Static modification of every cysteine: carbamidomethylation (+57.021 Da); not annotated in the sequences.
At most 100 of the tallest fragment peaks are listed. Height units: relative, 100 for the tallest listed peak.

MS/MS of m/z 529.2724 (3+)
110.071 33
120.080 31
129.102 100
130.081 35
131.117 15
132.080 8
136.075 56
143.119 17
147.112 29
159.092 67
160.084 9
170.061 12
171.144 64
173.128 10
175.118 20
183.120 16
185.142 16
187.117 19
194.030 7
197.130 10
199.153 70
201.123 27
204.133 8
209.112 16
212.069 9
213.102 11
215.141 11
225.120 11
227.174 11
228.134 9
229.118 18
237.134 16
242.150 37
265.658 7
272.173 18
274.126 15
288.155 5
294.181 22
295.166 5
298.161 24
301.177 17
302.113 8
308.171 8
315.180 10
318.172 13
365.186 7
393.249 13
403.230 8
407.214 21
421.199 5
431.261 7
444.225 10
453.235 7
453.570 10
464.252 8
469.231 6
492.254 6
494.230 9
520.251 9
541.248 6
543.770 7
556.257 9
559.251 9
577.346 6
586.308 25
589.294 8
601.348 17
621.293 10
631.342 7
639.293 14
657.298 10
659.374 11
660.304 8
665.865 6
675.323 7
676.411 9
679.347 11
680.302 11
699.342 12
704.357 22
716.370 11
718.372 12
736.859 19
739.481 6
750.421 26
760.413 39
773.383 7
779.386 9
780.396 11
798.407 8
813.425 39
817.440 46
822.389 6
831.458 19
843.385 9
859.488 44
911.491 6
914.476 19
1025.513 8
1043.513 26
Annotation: [(147.112, "y1"), (294.181, "y2"), (393.249, "y3"), (197.130, "y3++"), (265.658, "y4++"), (601.348, "y5"), (301.177, "y5++"), (716.370, "y6"), (813.425, "y7"), (407.214, "y7++"), (914.476, "y8"), (1043.513, "y9"), (586.308, "y10++"), (679.347, "y11++"), (453.235, "y11+++"), (736.859, "y12++"), (229.118, "b2"), (773.383, "b6"), (129.102, "y1-H2O"), (699.342, "y6-NH3"), (1025.513, "y9-H2O"), (201.123, "a2"), (308.171, "internal AHV"), (444.225, "internal WKE"), (520.251, "internal PDAHV"), (559.251, "internal DWKE"), (110.071, "imm(H)"), (120.080, "imm(F)"), (159.092, "imm(W)"), (453.570, "y11+++ isotope")]
Peptide: IDWKETPDAHVFK
Confidence: 0.99
Mods: none
Observed mass: 1584.795 Da

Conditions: Sample organism: Musa AAB Group. Lyophilized fruit pulp; phenol extraction with ammonium acetate precipitation; 20 µg protein trypsin digested, C18 spin column cleanup; Ultimate 3000 UPLC with Q Exactive Orbitrap; label-free quantification in Progenesis with Mascot search. Sample conditions: material: fruit pulp; extract: phenol extraction, ammonium acetate precipitation, tryptic digest. Enzyme used for proteolysis: trypsin. For these measurements the instrument was Q Exactive.